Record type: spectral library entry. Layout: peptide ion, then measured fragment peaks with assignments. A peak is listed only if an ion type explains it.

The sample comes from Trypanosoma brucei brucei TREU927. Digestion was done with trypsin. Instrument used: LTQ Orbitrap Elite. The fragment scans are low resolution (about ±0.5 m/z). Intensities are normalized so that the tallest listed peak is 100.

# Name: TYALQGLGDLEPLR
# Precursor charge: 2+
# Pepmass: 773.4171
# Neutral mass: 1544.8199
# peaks
237.1: 20.2 <a2>
265.2: 24.8 <b2>
318.2: 4.6 <b3-H2O>
336.2: 29.1 <b3>
385.3: 99.8 <y3>
386.3: 9.5 <y3 iso1>
421.3: 9.5 <a4>
431.3: 4.2 <b4-H2O>
449.3: 13.4 <b4>
514.4: 56.0 <y4>
515.5: 3.4 <y4 iso1>
559.3: 6.7 <b5-H2O>
577.4: 14.7 <b5>
606.1: 11.6 <y11++>
627.4: 26.2 <y5>
628.2: 4.8 <y5 iso1>
632.6: 11.3 <y12-H2O++>
634.4: 8.0 <b6>
641.3: 15.8 <y12++>
723.0: 4.2 <y13++>
729.5: 24.3 <b7-H2O>
742.5: 31.9 <y6>
743.4: 5.5 <y6 iso1>
747.4: 29.9 <b7>
748.4: 12.0 <b7 iso1>
764.5: 7.4 <precursor-H2O++>
799.5: 86.6 <y7>
800.5: 22.9 <y7 iso1>
804.5: 8.5 <b8>
912.7: 25.0 <y8>
913.7: 2.9 <y8 iso1>
969.6: 100.0 <y9>
970.6: 40.4 <y9 iso1>
1014.6: 11.7 <b10-H2O>
1032.6: 15.9 <b10>
1033.7: 10.7 <b10 iso1>
1080.6: 11.3 <y10-NH3>
1097.7: 53.3 <y10>
1098.7: 14.2 <y10 iso1>
1143.7: 17.0 <b11-H2O>
1161.6: 58.0 <b11>
1162.7: 24.0 <b11 iso1>
1210.8: 18.2 <y11>
1211.8: 7.2 <y11 iso1>
1354.8: 3.8 <b13-NH3>
Estimated probability: 0.99

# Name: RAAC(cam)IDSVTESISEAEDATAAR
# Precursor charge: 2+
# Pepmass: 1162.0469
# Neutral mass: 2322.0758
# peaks
471.3: 3.4 <y5-H2O>
489.3: 53.1 <y5>
490.3: 8.7 <y5 iso1>
544.3: 6.0 <a5>
572.4: 5.4 <b5>
604.3: 16.0 <y6>
605.4: 3.3 <y6 iso1>
670.3: 26.7 <b6-NH3>
671.2: 9.4 <b6-NH3 iso1>
687.3: 100.0 <b6>
688.4: 28.2 <b6 iso1>
804.4: 20.7 <y8>
805.4: 5.7 <y8 iso1>
873.6: 5.8 <b8>
1020.6: 7.3 <y10>
1103.7: 19.8 <b10>
1104.6: 11.7 <b10 iso1>
1190.7: 2.9 <b11>
1202.6: 3.2 <y12-H2O>
1220.6: 30.8 <y12>
1221.7: 12.3 <y12 iso1>
1303.7: 6.5 <b12>
1304.7: 4.4 <b12 iso1>
1390.8: 6.0 <b13>
1450.7: 8.0 <y14>
1451.8: 4.2 <y14 iso1>
1519.8: 7.0 <b14>
1590.7: 3.6 <b15>
1619.8: 11.3 <y16-NH3>
1620.9: 4.8 <y16-NH3 iso1>
1636.8: 86.2 <y16>
1637.8: 78.2 <y16 iso1>
1719.8: 10.3 <b16>
1720.9: 6.3 <b16 iso1>
1751.8: 2.9 <y17>
1816.9: 3.1 <b17-H2O>
1818.0: 19.7 <b17-NH3>
1818.9: 7.0 <b17-NH3 iso1>
1834.9: 53.1 <b17>
1835.9: 46.9 <b17 iso1>
Estimated probability: 0.99

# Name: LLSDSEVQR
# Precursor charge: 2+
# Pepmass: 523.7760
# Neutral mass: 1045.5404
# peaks
175.2: 3.2 <y1>
199.1: 27.9 <a2>
227.1: 22.8 <b2>
303.2: 6.8 <y2>
314.2: 2.4 <b3>
402.0: 17.1 <y7-H2O++>
429.3: 3.3 <b4>
430.1: 1.2 <b4 iso1>
467.5: 5.7 <y8++>
514.9: 100.0 <precursor-H2O++>
531.4: 4.1 <y4>
618.4: 11.0 <y5>
619.5: 3.2 <y5 iso1>
733.4: 5.2 <y6>
734.3: 1.4 <y6 iso1>
744.4: 2.9 <b7>
802.5: 2.4 <y7-H2O>
820.4: 76.7 <y7>
821.4: 30.3 <y7 iso1>
872.5: 2.3 <b8>
933.7: 2.9 <y8>
Estimated probability: 0.99

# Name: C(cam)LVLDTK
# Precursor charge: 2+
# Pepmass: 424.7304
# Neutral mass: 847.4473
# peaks
147.1: 6.3 <y1>
230.2: 10.1 <y2-H2O>
246.1: 52.5 <a2>
248.2: 100.0 <y2>
274.1: 37.1 <b2>
363.2: 13.1 <y3>
373.2: 32.4 <b3>
374.3: 8.1 <b3 iso1>
415.9: 83.5 <precursor-H2O++>
476.3: 34.7 <y4>
477.2: 5.8 <y4 iso1>
575.4: 73.2 <y5>
576.4: 12.6 <y5 iso1>
601.3: 54.6 <b5>
602.4: 15.8 <b5 iso1>
Estimated probability: 0.99